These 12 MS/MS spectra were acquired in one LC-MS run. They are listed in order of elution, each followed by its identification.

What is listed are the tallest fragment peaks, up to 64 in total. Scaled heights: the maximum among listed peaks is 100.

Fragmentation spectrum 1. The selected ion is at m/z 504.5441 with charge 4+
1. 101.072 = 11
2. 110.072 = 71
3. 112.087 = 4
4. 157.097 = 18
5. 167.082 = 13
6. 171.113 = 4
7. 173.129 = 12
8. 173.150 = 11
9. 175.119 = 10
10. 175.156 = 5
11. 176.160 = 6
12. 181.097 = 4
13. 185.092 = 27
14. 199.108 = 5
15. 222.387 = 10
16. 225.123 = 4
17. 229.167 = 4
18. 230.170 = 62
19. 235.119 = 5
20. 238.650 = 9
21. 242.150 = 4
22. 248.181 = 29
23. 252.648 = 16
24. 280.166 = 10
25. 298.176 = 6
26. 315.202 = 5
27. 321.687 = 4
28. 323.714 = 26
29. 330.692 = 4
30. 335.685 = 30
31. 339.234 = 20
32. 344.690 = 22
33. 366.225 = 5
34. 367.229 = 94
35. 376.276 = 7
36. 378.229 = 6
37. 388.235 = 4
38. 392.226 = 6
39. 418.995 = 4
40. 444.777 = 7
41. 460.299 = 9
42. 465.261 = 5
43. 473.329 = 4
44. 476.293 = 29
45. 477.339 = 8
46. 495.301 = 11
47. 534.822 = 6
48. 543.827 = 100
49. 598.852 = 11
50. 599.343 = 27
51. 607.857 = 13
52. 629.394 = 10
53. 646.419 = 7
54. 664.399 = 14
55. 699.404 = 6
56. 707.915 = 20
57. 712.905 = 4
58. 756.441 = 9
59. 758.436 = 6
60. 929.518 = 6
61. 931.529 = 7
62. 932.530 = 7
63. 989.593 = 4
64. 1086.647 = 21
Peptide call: [TMT6plex]-HHPSIQPTLEGGK[TMT6plex]R (near certain)
Peak annotations: 175.119: y1, 646.419: y4, 323.714: y4^2, 388.235: y5^2, 444.777: y6^2, 989.593: y7, 495.301: y7^2, 1086.647: y8, 543.827: y8^2, 607.857: y9^2, 664.399: y10^2, 707.915: y11^2, 756.441: y12^2, 367.229: b1, 252.648: b2^2, 344.690: b4^2, 929.518: b6, 465.261: b6^2, 629.394: y4-17, 315.202: y4-17^2, 758.436: y5-17, 534.822: y8-18^2, 598.852: y9-18^2, 599.343: y9-17^2, 699.404: y11-17^2, 335.685: b4-18^2, 392.226: b5-18^2, 339.234: a1, 476.293: a2, 157.097: PS-28 internal, 167.082: PS-18 internal, 171.113: PT-28 internal, 181.097: PT-18 internal, 185.092: PS internal, 199.108: PT internal, 235.119: HP internal, 242.150: IQ internal, 280.166: PSI-18 internal, 298.176: PSI internal, 101.072: Imm-Q, 110.072: Imm-H, 112.087: Imm-R-17, 230.170: cleaved tag

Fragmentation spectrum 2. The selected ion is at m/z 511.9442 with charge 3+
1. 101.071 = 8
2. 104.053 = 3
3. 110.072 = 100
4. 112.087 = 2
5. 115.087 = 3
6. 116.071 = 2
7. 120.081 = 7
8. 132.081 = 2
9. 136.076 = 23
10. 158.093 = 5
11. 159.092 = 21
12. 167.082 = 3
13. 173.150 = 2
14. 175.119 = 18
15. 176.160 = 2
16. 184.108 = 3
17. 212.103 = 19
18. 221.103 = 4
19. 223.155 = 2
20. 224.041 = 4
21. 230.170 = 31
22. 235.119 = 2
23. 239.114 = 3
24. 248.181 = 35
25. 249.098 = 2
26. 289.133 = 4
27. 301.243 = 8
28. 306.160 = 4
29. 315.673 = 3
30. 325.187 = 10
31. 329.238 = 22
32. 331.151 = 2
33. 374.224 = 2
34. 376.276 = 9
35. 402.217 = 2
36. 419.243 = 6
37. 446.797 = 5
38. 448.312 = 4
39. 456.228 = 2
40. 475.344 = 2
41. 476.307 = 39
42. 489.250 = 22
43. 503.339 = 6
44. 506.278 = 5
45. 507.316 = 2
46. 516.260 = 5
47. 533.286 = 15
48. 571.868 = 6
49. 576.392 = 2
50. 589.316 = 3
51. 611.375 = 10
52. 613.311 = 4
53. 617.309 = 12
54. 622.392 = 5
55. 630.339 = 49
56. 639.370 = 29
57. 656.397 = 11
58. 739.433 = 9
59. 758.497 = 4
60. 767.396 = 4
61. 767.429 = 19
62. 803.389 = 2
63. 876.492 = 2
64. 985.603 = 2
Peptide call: [TMT6plex]-VFYQHPNLMR (near certain)
Peak annotations: 175.119: y1, 306.160: y2, 419.243: y3, 533.286: y4, 630.339: y5, 315.673: y5^2, 767.396: y6, 329.238: b1, 476.307: b2, 639.370: b3, 767.429: b4, 158.093: y1-17, 289.133: y2-17, 402.217: y3-17, 516.260: y4-17, 613.311: y5-17, 301.243: a1, 448.312: a2, 611.375: a3, 739.433: a4, 184.108: PN-28 internal, 212.103: PN internal, 235.119: HP internal, 325.187: PNL internal, 456.228: PNLM internal, 101.071: Imm-Q, 104.053: Imm-M, 110.072: Imm-H, 112.087: Imm-R-17, 120.081: Imm-F, 136.076: Imm-Y, 230.170: cleaved tag

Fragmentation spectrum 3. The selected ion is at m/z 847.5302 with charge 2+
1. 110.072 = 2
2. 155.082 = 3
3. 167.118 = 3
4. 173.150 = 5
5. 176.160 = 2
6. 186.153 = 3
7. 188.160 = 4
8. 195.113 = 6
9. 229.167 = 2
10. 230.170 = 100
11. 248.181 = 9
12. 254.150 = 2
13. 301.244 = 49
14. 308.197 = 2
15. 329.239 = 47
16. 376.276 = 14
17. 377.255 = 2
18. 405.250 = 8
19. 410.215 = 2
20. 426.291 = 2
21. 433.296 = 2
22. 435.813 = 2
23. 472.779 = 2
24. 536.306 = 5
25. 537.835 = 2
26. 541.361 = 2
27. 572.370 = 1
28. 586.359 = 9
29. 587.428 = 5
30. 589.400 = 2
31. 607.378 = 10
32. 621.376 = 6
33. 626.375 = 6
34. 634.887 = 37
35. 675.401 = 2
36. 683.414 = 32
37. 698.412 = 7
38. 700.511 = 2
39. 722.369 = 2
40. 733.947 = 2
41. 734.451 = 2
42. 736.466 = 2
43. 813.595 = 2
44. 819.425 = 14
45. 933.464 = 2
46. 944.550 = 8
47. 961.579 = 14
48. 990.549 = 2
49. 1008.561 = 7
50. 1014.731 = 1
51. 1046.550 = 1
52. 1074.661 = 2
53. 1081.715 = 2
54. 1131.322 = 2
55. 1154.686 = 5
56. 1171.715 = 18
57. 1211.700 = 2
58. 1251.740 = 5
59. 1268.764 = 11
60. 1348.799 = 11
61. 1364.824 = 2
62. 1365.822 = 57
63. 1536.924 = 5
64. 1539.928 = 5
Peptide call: [TMT6plex]-VPPPLPQFGRK[TMT6plex] (near certain)
Peak annotations: 376.276: y1, 589.400: y3, 736.466: y4, 961.579: y6, 1074.661: y7, 537.835: y7^2, 1171.715: y8, 586.359: y8^2, 1268.764: y9, 634.887: y9^2, 1365.822: y10, 683.414: y10^2, 329.239: b1, 426.291: b2, 572.370: y3-17, 944.550: y6-17, 472.779: y6-17^2, 1154.686: y8-17, 1251.740: y9-17, 626.375: y9-17^2, 1348.799: y10-17, 301.244: a1, 167.118: PP-28 internal, 195.113: PP internal, 308.197: PPL internal, 405.250: PPPL internal, 230.170: cleaved tag

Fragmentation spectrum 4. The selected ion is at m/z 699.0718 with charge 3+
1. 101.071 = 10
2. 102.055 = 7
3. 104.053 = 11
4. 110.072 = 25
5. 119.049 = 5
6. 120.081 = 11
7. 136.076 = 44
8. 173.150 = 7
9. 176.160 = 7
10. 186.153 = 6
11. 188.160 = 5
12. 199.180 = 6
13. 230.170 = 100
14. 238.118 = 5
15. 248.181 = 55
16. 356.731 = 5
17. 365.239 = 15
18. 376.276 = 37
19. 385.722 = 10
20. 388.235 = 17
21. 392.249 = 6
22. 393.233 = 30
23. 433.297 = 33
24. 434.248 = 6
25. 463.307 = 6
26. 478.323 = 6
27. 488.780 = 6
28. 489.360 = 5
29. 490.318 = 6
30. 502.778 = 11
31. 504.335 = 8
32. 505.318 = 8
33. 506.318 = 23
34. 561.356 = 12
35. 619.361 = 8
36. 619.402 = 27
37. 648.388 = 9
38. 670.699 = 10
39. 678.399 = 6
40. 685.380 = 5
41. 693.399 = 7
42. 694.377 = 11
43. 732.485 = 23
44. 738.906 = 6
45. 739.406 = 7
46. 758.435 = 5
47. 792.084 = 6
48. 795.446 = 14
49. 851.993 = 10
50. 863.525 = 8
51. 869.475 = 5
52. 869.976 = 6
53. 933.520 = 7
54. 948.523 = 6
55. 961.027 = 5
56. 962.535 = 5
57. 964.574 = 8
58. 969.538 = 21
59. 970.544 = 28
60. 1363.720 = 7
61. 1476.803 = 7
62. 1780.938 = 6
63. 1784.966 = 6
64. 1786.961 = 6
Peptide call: [TMT6plex]-YIILMTLQDRNEK[TMT6plex] (near certain)
Peak annotations: 376.276: y1, 505.318: y2, 619.361: y3, 388.235: y4^2, 1363.720: y9, 1476.803: y10, 738.906: y10^2, 795.446: y11^2, 851.993: y12^2, 393.233: b1, 506.318: b2, 619.402: b3, 732.485: b4, 863.525: b5, 964.574: b6, 758.435: y4-17, 365.239: a1, 478.323: a2, 693.399: parent-17^3, 101.071: Imm-Q, 102.055: Imm-E, 104.053: Imm-M, 136.076: Imm-Y, 230.170: cleaved tag, 739.406: y10^2 iso1

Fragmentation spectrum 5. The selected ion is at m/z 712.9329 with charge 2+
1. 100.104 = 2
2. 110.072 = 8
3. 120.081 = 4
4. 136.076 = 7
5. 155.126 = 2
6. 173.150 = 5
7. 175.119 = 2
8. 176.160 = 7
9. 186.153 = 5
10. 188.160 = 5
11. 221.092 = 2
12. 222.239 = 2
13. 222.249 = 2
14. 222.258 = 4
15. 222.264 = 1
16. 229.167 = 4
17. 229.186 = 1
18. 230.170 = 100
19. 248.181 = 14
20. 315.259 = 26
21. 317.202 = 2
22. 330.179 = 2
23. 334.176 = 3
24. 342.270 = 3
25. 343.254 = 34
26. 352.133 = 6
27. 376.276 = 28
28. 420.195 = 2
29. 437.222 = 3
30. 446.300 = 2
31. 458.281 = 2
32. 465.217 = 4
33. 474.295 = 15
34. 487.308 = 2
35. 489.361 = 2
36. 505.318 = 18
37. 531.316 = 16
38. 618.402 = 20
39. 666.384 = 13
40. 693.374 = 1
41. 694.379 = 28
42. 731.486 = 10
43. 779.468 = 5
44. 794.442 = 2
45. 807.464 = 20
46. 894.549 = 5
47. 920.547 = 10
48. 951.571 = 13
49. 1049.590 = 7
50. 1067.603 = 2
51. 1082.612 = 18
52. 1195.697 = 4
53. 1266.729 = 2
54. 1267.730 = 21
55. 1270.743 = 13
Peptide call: [TMT6plex]-IMGYIIEK[TMT6plex] (near certain)
Peak annotations: 376.276: y1, 505.318: y2, 618.402: y3, 731.486: y4, 894.549: y5, 951.571: y6, 1082.612: y7, 343.254: b1, 474.295: b2, 531.316: b3, 694.379: b4, 807.464: b5, 920.547: b6, 1049.590: b7, 487.308: y2-18, 315.259: a1, 446.300: a2, 666.384: a4, 779.468: a5, 221.092: GY internal, 334.176: GYI internal, 352.133: MGY internal, 465.217: MGYI internal, 136.076: Imm-Y, 230.170: cleaved tag

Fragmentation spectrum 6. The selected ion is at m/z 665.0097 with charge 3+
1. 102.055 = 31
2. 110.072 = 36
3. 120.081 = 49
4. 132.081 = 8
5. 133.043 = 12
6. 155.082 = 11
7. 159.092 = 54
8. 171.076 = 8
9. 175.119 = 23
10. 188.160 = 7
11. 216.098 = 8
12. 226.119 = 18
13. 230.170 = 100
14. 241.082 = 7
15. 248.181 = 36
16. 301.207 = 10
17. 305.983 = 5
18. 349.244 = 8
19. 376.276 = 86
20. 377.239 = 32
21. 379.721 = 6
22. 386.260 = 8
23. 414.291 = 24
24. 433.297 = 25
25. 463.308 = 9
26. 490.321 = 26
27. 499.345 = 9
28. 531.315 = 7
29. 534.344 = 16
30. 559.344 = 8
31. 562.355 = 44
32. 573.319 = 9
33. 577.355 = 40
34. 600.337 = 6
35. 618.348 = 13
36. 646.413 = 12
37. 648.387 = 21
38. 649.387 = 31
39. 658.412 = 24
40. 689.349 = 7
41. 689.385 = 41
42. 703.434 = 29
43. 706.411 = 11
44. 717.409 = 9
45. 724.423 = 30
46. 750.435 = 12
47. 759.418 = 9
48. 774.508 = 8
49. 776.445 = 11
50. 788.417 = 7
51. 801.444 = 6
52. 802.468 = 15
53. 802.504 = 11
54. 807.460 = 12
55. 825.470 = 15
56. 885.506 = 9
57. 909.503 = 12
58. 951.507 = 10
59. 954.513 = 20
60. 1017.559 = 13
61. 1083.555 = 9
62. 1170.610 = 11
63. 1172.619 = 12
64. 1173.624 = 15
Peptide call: [TMT6plex]-FLSFTEEC[Carbamidomethyl]TSWK[TMT6plex] (near certain)
Peak annotations: 376.276: y1, 562.355: y2, 649.387: y3, 750.435: y4, 377.239: b1, 490.321: b2, 577.355: b3, 724.423: b4, 825.470: b5, 954.513: b6, 1083.555: b7, 559.344: b3-18, 706.411: b4-18, 807.460: b5-18, 349.244: a1, 102.055: Imm-E, 120.081: Imm-F, 133.043: Imm-C(cam), 159.092: Imm-W, 230.170: cleaved tag

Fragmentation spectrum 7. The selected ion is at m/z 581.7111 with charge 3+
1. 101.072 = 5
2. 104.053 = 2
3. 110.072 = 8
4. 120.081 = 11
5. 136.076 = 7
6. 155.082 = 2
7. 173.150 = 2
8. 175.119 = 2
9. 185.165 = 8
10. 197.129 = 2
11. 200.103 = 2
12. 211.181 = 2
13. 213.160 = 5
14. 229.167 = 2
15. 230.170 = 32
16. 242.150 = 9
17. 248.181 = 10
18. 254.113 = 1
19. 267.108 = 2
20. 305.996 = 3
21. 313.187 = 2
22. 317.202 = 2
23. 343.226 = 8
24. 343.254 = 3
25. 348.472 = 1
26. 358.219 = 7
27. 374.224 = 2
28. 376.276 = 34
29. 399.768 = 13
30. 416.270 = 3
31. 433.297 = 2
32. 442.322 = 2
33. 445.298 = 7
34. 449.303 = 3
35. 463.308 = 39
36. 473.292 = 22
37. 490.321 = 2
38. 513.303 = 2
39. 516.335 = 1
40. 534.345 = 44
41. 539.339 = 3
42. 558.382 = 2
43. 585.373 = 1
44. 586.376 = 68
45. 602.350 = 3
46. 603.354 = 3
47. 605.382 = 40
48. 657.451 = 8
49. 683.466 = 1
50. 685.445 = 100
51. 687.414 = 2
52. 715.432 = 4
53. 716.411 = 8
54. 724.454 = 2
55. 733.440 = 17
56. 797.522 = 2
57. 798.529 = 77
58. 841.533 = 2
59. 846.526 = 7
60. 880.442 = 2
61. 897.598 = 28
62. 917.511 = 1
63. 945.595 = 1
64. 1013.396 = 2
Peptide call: [TMT6plex]-SGVLVLVIQAASK[TMT6plex] (near certain)
Peak annotations: 376.276: y1, 463.308: y2, 534.345: y3, 605.382: y4, 733.440: y5, 846.526: y6, 945.595: y7, 317.202: b1, 374.224: b2, 473.292: b3, 586.376: b4, 685.445: b5, 798.529: b6, 897.598: b7, 516.335: y3-18, 715.432: y5-18, 716.411: y5-17, 358.219: y5-18^2, 445.298: a3, 558.382: a4, 657.451: a5, 185.165: VL-28 internal, 200.103: QA internal, 213.160: VL internal, 242.150: IQ internal, 313.187: IQA internal, 101.072: Imm-Q, 230.170: cleaved tag

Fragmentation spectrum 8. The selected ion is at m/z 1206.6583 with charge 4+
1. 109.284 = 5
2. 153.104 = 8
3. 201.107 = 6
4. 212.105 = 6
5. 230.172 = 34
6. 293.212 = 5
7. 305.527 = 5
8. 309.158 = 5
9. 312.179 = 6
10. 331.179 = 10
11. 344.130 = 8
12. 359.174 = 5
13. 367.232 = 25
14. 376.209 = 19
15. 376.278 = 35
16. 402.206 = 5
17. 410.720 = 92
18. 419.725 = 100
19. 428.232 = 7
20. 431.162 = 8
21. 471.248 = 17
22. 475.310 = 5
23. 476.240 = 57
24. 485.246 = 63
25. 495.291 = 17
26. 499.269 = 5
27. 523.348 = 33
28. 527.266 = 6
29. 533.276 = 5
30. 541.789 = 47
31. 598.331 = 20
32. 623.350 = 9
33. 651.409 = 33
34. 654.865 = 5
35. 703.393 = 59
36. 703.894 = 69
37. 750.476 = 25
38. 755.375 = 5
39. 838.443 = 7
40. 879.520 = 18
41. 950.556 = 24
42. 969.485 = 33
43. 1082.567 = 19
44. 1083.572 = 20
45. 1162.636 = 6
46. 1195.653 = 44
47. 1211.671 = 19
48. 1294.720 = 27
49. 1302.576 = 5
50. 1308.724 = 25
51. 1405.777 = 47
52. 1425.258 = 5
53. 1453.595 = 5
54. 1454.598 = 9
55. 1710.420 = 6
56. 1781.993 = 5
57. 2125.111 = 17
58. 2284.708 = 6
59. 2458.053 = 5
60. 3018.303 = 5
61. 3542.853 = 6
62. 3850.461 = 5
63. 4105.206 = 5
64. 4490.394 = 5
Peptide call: [TMT6plex]-HQQQSMLLVPMDSPGITVIRPLSVFGLEDPPGGFAEVQFK[TMT6plex] (very likely)
Peak annotations: 376.278: y1, 523.348: y2, 651.409: y3, 750.476: y4, 879.520: y5, 950.556: y6, 1211.671: y9, 1308.724: y10, 654.865: y10^2, 1405.777: y11, 703.393: y11^2, 367.232: b1, 495.291: b2, 623.350: b3, 312.179: b3^2, 376.209: b4^2, 838.443: b5, 419.725: b5^2, 969.485: b6, 485.246: b6^2, 1082.567: b7, 541.789: b7^2, 1195.653: b8, 598.331: b8^2, 1294.720: b9, 410.720: b5-18^2, 476.240: b6-18^2, 533.276: b7-17^2, 212.105: PGG internal, 309.158: PPGG internal, 344.130: PMD internal, 359.174: PGGF internal, 431.162: PMDS internal, 527.266: PPGGFA internal, 230.172: cleaved tag, 703.894: y11^2 iso1, 1083.572: b7 iso1

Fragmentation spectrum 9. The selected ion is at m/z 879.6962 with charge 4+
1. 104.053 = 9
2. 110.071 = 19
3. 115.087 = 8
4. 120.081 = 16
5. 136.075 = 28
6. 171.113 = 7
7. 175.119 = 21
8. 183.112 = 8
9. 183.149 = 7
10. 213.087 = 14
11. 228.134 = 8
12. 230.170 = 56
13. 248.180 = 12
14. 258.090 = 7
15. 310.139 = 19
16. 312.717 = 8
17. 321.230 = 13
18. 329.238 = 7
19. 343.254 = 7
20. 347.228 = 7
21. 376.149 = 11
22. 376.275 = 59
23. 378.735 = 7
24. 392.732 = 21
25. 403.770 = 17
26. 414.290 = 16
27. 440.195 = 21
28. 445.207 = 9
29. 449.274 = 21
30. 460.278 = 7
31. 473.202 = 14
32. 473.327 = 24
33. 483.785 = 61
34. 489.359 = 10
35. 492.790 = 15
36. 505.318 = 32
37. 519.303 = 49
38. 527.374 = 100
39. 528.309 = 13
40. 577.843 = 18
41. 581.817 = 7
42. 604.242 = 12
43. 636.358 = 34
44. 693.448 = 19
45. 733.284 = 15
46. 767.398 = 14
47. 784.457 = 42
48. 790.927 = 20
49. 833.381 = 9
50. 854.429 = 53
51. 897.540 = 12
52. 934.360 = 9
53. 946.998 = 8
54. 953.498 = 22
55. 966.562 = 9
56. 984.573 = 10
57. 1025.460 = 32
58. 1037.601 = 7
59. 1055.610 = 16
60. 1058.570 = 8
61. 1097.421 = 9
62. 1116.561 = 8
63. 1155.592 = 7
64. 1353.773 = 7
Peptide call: [TMT6plex]-LALPC[Carbamidomethyl]LSAVAGALPPDYMESNYVSMMEK[TMT6plex] (near certain)
Peak annotations: 376.275: y1, 505.318: y2, 636.358: y3, 767.398: y4, 854.429: y5, 953.498: y6, 1116.561: y7, 1025.460: y15^2, 343.254: b1, 414.290: b2, 527.374: b3, 784.457: b5, 897.540: b6, 984.573: b7, 1055.610: b8, 1353.773: b12, 966.562: b7-18, 1037.601: b8-18, 171.113: AV internal, 213.087: PD internal, 228.134: VAG internal, 258.090: PC[Carbamidomethyl] internal, 310.139: PPD internal, 376.149: PDY internal, 473.202: PPDY internal, 604.242: PPDYM internal, 733.284: PPDYME internal, 104.053: Imm-M, 136.075: Imm-Y, 230.170: cleaved tag

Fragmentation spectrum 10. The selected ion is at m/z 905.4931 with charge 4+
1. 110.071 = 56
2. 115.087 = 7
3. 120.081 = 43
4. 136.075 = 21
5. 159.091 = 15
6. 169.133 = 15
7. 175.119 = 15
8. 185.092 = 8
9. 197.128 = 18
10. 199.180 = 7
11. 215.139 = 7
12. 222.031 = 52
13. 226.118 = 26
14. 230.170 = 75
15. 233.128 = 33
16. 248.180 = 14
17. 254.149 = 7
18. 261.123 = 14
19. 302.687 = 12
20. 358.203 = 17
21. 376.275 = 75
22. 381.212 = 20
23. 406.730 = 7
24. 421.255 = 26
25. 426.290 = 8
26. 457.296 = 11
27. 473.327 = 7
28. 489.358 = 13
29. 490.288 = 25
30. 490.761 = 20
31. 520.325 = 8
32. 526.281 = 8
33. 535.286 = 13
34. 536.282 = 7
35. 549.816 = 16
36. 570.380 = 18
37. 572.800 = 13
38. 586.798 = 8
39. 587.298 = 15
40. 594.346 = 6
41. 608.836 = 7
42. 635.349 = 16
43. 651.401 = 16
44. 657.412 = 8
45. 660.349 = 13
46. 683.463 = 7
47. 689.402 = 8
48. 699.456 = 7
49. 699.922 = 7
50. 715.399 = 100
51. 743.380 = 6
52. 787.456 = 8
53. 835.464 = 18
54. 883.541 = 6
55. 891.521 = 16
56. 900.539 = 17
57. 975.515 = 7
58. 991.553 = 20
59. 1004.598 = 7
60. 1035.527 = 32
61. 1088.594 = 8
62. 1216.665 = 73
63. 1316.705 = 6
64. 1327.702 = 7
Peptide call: [TMT6plex]-M[Oxidation]LPQPYLLDPSITLGQYVQPQGVTVVDFVR (very likely)
Peak annotations: 175.119: y1, 421.255: y3, 536.282: y4, 635.349: y5, 835.464: y7, 991.553: y9, 1216.665: y11, 608.836: y11^2, 490.288: b2, 715.399: b4, 975.515: b6, 1088.594: b7, 1316.705: b9, 1327.702: y12-17, 426.290: b2-64, 651.401: b4-64, 120.081: Imm-F, 136.075: Imm-Y, 230.170: cleaved tag

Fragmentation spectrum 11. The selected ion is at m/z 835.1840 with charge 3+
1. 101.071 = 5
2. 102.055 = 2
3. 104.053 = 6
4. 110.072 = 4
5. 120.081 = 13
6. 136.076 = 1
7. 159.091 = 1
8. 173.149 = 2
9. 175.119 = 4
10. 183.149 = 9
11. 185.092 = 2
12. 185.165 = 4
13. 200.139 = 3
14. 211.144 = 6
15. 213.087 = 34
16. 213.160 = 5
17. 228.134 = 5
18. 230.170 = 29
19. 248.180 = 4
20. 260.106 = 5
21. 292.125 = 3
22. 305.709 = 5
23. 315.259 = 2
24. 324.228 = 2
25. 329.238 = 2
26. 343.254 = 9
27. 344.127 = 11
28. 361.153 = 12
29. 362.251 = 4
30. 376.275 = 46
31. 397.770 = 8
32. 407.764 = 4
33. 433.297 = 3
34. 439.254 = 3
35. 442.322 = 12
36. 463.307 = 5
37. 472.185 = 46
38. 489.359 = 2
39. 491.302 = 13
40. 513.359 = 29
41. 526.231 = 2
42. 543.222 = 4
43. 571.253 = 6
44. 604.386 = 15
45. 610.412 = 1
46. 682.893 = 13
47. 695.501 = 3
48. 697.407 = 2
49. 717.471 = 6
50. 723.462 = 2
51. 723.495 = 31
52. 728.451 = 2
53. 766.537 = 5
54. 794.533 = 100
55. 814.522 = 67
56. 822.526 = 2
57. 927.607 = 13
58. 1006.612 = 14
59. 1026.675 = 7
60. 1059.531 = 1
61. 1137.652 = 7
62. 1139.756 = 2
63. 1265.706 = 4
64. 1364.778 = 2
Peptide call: [TMT6plex]-LVAPLAPDMQVLVIPLLDK[TMT6plex] (near certain)
Peak annotations: 376.275: y1, 491.302: y2, 604.386: y3, 717.471: y4, 814.522: y5, 407.764: y5^2, 927.607: y6, 1026.675: y7, 1139.756: y8, 343.254: b1, 442.322: b2, 513.359: b3, 610.412: b4, 723.495: b5, 794.533: b6, 1006.612: b8, 1137.652: b9, 1265.706: b10, 1364.778: b11, 315.259: a1, 695.501: a5, 766.537: a6, 183.149: PL-28 internal, 185.092: PD-28 internal, 185.165: VL-28 internal, 200.139: QV-28 internal, 211.144: PL internal, 213.087: PD internal, 213.160: VL internal, 228.134: QV internal, 260.106: MQ internal, 324.228: IPL internal, 344.127: PDM internal, 439.254: PLLD internal, 472.185: PDMQ internal, 571.253: PDMQV internal, 101.071: Imm-Q, 104.053: Imm-M, 230.170: cleaved tag

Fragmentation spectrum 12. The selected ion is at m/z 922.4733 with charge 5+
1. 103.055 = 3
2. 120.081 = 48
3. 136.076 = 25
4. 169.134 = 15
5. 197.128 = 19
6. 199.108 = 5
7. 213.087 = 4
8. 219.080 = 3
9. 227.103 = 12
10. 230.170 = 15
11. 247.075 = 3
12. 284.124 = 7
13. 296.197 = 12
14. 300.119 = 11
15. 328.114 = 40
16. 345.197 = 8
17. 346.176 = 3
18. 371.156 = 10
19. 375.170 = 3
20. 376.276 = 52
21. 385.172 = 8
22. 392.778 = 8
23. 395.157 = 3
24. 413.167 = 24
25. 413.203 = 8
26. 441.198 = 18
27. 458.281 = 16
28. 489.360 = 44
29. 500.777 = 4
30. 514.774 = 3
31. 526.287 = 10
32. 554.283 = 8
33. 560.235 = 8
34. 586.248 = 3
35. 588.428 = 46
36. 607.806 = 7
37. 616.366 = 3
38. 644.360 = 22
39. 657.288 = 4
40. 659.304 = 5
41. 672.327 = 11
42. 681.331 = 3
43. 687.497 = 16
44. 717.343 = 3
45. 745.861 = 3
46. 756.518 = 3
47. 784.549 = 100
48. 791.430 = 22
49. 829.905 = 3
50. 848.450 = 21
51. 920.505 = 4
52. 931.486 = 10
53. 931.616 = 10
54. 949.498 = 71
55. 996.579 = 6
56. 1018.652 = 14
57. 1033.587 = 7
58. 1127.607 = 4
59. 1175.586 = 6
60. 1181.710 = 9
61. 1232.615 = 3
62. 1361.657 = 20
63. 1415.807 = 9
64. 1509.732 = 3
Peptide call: [TMT6plex]-DIWFGTPEGEFVSMGVISDGNSYGVPDDLLYSFPVVIK[TMT6plex] (very likely)
Peak annotations: 376.276: y1, 489.360: y2, 588.428: y3, 687.497: y4, 784.549: y5, 392.778: y5^2, 931.616: y6, 1018.652: y7, 1181.710: y8, 345.197: b1, 458.281: b2, 644.360: b3, 791.430: b4, 848.450: b5, 949.498: b6, 1175.586: b8, 1232.615: b9, 1361.657: b10, 931.486: b6-18, 616.366: a3, 169.134: VP-28 internal, 197.128: VP internal, 199.108: TP internal, 213.087: PD internal, 219.080: SM internal, 227.103: PE internal, 284.124: PEG internal, 296.197: PVV internal, 328.114: PDD internal, 375.170: VSMG internal, 385.172: GTPE internal, 413.167: PEGE internal, 441.198: PDDL internal, 554.283: PDDLL internal, 560.235: PEGEF internal, 659.304: PEGEFV internal, 717.343: PDDLLY internal, 120.081: Imm-F, 136.076: Imm-Y, 230.170: cleaved tag

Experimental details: Sample source (organism): Mus musculus. Conditions of this sample: strain: C57BL/6J; material: heart left ventricle. Protein digestion was performed with trypsin. Instrument: Q Exactive, HCD.